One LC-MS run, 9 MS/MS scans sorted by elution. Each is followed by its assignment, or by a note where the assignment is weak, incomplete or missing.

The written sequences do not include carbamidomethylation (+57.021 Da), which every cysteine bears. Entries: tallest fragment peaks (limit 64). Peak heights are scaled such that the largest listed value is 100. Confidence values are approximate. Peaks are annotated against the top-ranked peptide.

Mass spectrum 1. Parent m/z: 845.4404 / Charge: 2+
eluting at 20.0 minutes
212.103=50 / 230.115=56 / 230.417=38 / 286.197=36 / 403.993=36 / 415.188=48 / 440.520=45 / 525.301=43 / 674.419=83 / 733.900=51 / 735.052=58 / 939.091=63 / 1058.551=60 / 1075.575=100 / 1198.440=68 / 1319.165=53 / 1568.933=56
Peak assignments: 674.419 = y6 | 1075.575 = y10 | 230.115 = b2 +QT | 1058.551 = y10-NH3 | 212.103 = b2-H2O
Possible identities:
#1 QTASNINSAESAQLKK, 0.60

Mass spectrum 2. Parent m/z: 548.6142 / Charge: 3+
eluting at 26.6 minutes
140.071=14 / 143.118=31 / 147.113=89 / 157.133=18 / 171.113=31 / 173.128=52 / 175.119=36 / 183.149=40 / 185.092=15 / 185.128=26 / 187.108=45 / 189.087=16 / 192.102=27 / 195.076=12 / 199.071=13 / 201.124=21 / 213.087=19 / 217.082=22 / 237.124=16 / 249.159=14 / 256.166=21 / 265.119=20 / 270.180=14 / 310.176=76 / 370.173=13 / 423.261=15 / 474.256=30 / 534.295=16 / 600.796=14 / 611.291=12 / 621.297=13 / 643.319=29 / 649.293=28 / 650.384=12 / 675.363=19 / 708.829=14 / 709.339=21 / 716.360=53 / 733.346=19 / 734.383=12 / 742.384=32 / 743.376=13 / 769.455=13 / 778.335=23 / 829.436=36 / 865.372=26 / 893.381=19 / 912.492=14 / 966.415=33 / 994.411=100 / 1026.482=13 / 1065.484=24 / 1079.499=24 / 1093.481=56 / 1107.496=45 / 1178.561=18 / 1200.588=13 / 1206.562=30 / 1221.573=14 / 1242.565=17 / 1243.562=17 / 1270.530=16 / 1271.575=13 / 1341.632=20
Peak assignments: 147.113 = y1 +K | 310.176 = y2 +Y | 423.261 = y3 +L | 1200.588 = y9 | 600.796 = y9++ | 708.829 = y11++ +TD | 1221.573 = b10 | 611.291 = b10++ | 534.295 = y4-H2O
Possible identities:
#1 KVTDESRFEELYK, 0.90

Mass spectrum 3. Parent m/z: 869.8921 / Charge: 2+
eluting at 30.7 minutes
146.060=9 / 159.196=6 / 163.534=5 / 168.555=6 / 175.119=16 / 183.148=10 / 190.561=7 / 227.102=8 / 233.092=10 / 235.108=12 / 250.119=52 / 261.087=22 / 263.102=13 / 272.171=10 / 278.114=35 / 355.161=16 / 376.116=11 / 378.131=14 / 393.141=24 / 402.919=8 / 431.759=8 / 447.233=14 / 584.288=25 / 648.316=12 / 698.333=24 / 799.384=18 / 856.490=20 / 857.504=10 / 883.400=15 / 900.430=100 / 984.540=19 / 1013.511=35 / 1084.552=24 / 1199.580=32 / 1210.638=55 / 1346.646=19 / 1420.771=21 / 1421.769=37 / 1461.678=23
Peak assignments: 175.119 = y1 +R | 447.233 = y4 +SQG | 584.288 = y5 +H | 698.333 = y6 +N | 799.384 = y7 +T | 900.430 = y8 +T | 1013.511 = y9 +I | 1084.552 = y10 +A | 1199.580 = y11 +D | 1346.646 = y12 +F | 1461.678 = y13 +D | 278.114 = b2 +NY | 393.141 = b3 +D | 883.400 = y8-NH3 | 261.087 = b2-NH3 | 376.116 = b3-NH3 | 250.119 = a2 | 235.108 = int(DF-CO) | 263.102 = int(DF) | 378.131 = int(DFD)
Possible identities:
#1 NYDFDAITTNHSQGR, 0.99

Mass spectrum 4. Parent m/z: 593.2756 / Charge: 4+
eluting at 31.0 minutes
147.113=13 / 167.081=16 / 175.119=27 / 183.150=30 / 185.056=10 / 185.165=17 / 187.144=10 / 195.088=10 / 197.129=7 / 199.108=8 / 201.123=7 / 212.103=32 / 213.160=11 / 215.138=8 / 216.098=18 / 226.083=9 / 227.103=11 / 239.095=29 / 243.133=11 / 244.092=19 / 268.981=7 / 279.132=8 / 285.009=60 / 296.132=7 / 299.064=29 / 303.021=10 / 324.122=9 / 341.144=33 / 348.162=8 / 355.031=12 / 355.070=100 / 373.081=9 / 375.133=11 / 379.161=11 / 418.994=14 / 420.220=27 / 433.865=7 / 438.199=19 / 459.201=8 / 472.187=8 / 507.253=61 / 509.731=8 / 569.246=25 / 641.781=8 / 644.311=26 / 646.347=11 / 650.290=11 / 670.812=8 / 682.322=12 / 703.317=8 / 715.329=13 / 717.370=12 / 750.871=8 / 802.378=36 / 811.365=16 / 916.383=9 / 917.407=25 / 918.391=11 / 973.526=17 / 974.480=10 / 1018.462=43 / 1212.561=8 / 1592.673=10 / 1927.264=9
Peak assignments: 175.119 = y1 +R | 420.220 = y4 +GST | 507.253 = y5 +S | 644.311 = y6 +H | 802.378 = y8 +SA | 917.407 = y9 +D | 459.201 = y9++ | 1018.462 = y10 +T | 509.731 = y10++ | 650.290 = y13++ +SGH | 433.865 = y13+++ | 682.322 = b6 | 641.781 = y13-NH3++ | 183.150 = a2 | 341.144 = int(PNE) | 375.133 = int(NEM) | 438.199 = int(PPNE) | 472.187 = int(PNEM)
Possible identities:
#1 LPPNEMLEFSGHTDSAHSGSTR, 0.90

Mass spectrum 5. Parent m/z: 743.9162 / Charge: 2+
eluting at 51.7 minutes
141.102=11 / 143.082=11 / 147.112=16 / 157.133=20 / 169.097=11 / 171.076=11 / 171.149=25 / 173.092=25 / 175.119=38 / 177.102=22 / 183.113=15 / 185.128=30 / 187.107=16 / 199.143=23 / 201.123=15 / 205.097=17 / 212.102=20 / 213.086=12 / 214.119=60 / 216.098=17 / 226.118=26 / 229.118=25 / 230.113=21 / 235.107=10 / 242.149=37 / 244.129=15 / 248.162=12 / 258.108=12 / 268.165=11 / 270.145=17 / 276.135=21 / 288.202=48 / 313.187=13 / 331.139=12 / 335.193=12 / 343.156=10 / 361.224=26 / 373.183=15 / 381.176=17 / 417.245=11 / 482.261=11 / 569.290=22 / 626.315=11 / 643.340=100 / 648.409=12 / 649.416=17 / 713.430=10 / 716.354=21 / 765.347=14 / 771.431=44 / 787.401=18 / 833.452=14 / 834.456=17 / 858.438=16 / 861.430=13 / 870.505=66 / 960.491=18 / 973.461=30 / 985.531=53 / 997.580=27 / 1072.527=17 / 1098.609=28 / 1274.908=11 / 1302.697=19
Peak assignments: 175.119 = y1 +R | 288.202 = y2 +L | 417.245 = y3 +E | 643.340 = y5 +PE | 771.431 = y6 +K | 870.505 = y7 +V | 985.531 = y8 +D | 1098.609 = y9 +L | 1302.697 = y11 +GF | 185.128 = b2 +LA | 242.149 = b3 +G | 626.315 = y5-NH3 | 157.133 = a2 | 276.135 = int(AGF)
Possible identities:
#1 LAGFLDVKPEELR, 0.99
Further peaks fit a co-eluting peptide: VSTEVDAAFSFSTK/2 at m/z 744.86, with 147.112 = y1 | 187.107 = b2 | 248.162 = y2 | 335.193 = y3 | 482.261 = y4 | 569.290 = y5 | 787.401 = y7 | 858.438 = y8 | 973.461 = y9 | 1072.527 = y10

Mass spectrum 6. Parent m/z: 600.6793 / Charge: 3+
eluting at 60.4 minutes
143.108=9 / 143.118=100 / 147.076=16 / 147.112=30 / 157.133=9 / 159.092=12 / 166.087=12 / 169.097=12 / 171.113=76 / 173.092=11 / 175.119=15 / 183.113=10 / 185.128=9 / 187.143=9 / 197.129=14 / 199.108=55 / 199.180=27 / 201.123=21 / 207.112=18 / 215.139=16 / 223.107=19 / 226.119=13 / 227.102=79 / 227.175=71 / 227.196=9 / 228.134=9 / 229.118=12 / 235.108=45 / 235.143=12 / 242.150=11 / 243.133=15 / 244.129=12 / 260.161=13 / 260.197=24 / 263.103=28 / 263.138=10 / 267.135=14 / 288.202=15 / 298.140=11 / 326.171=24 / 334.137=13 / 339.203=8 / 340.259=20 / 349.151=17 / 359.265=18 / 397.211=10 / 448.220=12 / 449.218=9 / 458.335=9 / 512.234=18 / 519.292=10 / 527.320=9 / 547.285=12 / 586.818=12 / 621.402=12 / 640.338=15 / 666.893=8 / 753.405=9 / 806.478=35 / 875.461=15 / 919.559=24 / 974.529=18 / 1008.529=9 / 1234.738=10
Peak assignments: 147.112 = y1 +K | 260.197 = y2 +L | 359.265 = y3 +V | 458.335 = y4 +V | 621.402 = y5 +Y | 806.478 = y7 +GQ | 919.559 = y8 +I | 666.893 = y12++ | 171.113 = b2 +GL | 242.150 = b3 +A | 339.203 = b4 +P | 143.118 = a2 | 298.140 = int(APE) | 326.171 = int(PEV) | 349.151 = int(GQY) | 397.211 = int(APEV) | 448.220 = int(GQYV) | 512.234 = int(PEVAD)
Possible identities:
#1 GLAPEVADKIGQYVVLK, 0.99

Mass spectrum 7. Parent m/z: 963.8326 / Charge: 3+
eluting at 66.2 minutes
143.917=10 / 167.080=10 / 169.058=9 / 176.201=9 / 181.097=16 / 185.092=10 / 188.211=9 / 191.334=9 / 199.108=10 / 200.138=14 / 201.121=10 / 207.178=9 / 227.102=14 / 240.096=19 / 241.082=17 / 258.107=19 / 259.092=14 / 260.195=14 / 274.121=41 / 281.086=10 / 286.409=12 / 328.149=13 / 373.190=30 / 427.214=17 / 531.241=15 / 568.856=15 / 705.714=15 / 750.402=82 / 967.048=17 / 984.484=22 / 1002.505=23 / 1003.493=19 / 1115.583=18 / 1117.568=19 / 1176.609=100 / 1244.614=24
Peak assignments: 260.195 = y2 +LK | 750.402 = y6 | 1176.609 = y10 | 274.121 = b2 +LC | 373.190 = b3 +V | 1002.505 = b9 | 1115.583 = b10 +I | 1244.614 = b11 +E | 984.484 = b9-H2O | 181.097 = int(PT-H2O) | 199.108 = int(PT) | 201.121 = int(TV) | 227.102 = int(EP) | 240.096 = int(EQ-H2O) | 241.082 = int(EE-H2O) | 258.107 = int(EQ) | 259.092 = int(EE) | 328.149 = int(PET)
Possible identities:
#1 LCVVKEDGTIEEQVLPTVEPETYLK, 0.90

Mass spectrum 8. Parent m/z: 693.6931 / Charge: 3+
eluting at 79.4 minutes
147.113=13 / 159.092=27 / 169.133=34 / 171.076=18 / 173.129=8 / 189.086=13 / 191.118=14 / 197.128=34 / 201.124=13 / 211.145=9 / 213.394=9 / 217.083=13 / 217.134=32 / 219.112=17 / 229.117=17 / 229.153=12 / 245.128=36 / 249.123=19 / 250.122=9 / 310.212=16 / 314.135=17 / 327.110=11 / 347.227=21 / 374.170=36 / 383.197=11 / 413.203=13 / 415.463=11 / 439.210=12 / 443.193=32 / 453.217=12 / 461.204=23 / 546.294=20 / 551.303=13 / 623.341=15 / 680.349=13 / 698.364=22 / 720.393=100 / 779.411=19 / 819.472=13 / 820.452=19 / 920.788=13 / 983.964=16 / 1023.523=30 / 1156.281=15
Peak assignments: 147.113 = y1 +K | 347.227 = y3 +SI | 623.341 = y5 +FE | 720.393 = y6 +P | 217.083 = b2 +TD | 314.135 = b3 +P | 413.203 = b4 +V | 189.086 = a2 | 310.212 = int(PVL) | 374.170 = int(PFE) | 461.204 = int(PFES)
Possible identities:
#1 TDPVLSTEAFAQVPFESIK, 0.90

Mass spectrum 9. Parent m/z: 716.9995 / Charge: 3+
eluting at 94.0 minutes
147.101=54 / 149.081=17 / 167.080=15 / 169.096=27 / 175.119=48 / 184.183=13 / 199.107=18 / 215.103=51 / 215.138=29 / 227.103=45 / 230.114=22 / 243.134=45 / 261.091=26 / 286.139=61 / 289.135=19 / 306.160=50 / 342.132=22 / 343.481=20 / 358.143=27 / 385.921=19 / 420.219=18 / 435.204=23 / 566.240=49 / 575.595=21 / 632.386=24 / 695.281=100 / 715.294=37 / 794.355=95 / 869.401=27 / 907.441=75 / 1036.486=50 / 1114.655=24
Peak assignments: 175.119 = y1 +R | 306.160 = y2 +M | 435.204 = y3 +E | 566.240 = y4 +M | 695.281 = y5 +E | 794.355 = y6 +V | 907.441 = y7 +L | 1036.486 = y8 +E | 215.103 = b2 +VD | 286.139 = b3 +A | 869.401 = b8 | 289.135 = y2-NH3 | 199.107 = int(PE-CO) | 215.138 = int(LE-CO) | 227.103 = int(PE) | 243.134 = int(LE) | 261.091 = int(EM) | 342.132 = int(EDP) | 358.143 = int(PEM)
Possible identities:
#1 VDALEDPEMLELVEMEMR, 0.99

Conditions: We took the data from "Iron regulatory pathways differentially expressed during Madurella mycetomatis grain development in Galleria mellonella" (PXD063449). The material is from Madurella mycetomatis. Madurella mycetomatis grain formation was studied in a Galleria mellonella larval infection model by transcriptomics. Experimental condition: strain: MM55; material: mycelia; treatment: iron limitation; time: 7 days; medium: iron-deplete yeast nitrogen base with glucose and glutamine, pH 6.5; extract: SDS lysate, FASP tryptic digest. Enzyme: trypsin. Instrument: Q Exactive (fragmentation by HCD).